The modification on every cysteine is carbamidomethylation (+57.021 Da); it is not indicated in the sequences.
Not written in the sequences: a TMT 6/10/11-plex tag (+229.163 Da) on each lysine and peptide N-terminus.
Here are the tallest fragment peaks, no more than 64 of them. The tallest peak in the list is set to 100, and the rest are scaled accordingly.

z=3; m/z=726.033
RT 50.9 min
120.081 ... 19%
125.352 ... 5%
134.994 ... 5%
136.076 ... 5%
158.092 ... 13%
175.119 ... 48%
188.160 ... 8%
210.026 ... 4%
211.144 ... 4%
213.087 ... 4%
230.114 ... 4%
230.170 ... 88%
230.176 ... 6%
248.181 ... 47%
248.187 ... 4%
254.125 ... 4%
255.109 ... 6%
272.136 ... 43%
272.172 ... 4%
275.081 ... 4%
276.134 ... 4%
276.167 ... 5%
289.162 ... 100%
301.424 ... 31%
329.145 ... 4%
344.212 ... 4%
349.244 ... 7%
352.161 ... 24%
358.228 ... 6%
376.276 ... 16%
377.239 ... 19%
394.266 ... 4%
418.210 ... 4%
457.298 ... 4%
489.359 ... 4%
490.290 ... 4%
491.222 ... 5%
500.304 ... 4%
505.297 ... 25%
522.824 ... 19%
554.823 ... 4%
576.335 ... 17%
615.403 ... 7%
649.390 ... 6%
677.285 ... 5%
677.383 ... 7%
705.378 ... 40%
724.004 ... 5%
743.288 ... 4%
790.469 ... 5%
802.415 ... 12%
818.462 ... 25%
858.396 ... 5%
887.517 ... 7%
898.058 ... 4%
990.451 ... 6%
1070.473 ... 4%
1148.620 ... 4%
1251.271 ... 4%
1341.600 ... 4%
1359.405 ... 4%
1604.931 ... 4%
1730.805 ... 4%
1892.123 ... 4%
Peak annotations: y1 (175.119), y2 (289.162), y4 (491.222), y6 (677.285), y9 (990.451), b1 (377.239), b2 (505.297), b3 (576.335), b4 (705.378), b5 (818.462), y1-NH3 (158.092), y2-NH3 (272.136), y12-NH3 (1341.600), a1 (349.244), a4 (677.383), a5 (790.469), internal IP (211.144), internal PD (213.087), internal QAE (329.145), F immonium (120.081), cleaved tag (230.170)
Call: FQAEIPDRLAEGESDNR
Certainty: 0.99
Chemical formula: C89[13C]4H147N26[15N]O33
Monoisotopic mass: 2175.0759 Da
Share of listed intensity explained: 61%
Cleavages seen: 10 of 16
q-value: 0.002
Protein match: Metastasis-associated protein MTA2 (Mta2, Q9R190)
Organism: Mus musculus
Precursor neutral mass: 2175.077 Da
Order not shown by the fragments: P6-R8, L9-E11, G12-E13, S14-D15

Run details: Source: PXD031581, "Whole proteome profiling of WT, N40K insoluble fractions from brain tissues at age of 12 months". The sample was sourced from Mus musculus. Conditions of this sample: run type: fraction series; material: hippocampus; time: 12 months of age; extract: RIPA-insoluble fraction (8 M urea, 2% SDS); tmt mix: wild type and N40K transgenic; fraction: 32. Proteins were proteolysed with trypsin. Fragmentation was carried out by HCD, with Q Exactive HF as the instrument.